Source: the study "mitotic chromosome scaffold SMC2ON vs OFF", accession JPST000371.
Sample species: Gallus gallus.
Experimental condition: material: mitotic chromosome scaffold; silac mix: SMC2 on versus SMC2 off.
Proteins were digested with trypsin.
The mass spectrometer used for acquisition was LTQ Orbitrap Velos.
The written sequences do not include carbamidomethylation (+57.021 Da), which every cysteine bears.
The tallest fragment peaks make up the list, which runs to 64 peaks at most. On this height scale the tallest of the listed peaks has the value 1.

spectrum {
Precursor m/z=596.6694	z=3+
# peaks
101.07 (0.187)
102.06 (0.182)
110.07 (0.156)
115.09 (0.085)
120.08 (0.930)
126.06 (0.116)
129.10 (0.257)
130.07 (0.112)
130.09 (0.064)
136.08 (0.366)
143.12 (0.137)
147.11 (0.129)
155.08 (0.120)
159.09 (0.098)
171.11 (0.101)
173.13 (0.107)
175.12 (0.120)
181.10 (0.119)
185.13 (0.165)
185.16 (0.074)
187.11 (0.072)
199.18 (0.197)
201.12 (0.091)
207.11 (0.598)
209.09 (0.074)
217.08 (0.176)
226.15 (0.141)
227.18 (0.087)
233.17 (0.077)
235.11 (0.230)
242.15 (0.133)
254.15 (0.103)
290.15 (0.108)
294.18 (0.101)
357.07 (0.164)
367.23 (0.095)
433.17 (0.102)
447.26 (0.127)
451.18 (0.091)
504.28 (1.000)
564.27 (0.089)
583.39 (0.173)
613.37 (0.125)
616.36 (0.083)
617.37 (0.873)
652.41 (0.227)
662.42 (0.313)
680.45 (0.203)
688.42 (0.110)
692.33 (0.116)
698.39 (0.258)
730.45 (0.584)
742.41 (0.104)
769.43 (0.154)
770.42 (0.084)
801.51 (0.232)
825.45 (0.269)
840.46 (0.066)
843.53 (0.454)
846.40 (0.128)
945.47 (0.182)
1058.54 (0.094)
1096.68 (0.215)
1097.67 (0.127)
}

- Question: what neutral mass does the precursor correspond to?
  1786.986 Da, from (m/z − 1.00728) × 3.

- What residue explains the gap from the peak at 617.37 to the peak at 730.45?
  gap=113.08; residue=leucine or isoleucine (L/I); residue mass=113.08

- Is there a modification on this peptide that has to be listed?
  The answer is yes: a heavy SILAC label on R16.

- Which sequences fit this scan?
  SFSEIQPGVLLIGYVR(+10.01) (near certain)

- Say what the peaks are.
  y_4 = 504.28, F immonium = 120.08, y_5 = 617.37, a_2 = 207.11, y_6 = 730.45, y_7 = 843.53, Y immonium = 136.08, b_2 = 235.11, y_10 = 1096.68, LL-CO internal = 199.18, Q immonium = 101.07, b_9 = 945.47, E immonium = 102.06, SE internal = 217.08, y_1 = 185.13, IG-CO internal = 143.12, IQ internal = 242.15, b_8 = 846.40, y_3 = 447.26, PG internal = 155.08, b_6 = 692.33, PGV internal = 254.15, b_4-H2O = 433.17, IG internal = 171.11, PGVL internal = 367.23, b_4 = 451.18, b_5 = 564.27, LL internal = 227.18

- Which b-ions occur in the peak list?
  b2, b4, b5, b6, b8 and b9.